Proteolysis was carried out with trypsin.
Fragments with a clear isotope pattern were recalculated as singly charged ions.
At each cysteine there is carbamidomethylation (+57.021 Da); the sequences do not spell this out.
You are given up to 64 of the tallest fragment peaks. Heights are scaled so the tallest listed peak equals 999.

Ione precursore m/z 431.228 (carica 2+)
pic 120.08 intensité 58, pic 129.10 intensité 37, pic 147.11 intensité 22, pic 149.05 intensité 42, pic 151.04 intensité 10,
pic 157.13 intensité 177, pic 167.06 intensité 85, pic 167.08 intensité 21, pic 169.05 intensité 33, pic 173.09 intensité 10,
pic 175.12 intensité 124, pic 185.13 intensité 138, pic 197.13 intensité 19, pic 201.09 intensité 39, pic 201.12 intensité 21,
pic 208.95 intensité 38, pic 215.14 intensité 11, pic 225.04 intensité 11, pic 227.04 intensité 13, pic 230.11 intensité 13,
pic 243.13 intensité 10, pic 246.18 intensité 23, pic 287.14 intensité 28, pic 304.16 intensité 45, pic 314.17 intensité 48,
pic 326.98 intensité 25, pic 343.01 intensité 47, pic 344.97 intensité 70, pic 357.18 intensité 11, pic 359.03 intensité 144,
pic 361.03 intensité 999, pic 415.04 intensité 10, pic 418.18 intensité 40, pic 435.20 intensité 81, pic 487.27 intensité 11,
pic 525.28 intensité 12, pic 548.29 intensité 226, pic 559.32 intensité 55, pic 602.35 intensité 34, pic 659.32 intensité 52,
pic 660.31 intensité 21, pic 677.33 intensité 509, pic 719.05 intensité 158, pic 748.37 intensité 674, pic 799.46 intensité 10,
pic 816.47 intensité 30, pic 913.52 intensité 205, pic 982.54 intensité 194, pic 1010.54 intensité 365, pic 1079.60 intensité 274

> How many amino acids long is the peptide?
7 residues long.

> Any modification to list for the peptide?
No, there is none to report.

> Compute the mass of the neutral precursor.
860.441 Da; that is (m/z − 1.00728) times 2.

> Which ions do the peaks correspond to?
a2 at 157.13; internal AE-CO at 173.09; y1 at 175.12; b2 at 185.13; internal AE at 201.09; internal EL-CO at 215.14; internal EL at 243.13; y2-NH3 at 287.14; y2 at 304.16; b3 at 314.17; y3-NH3 at 418.18; y3 at 435.20; y4 at 548.29; y5-H2O at 659.32; y5 at 677.33; y6 at 748.37

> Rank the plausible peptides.
- IAELMER (confidence 0.99)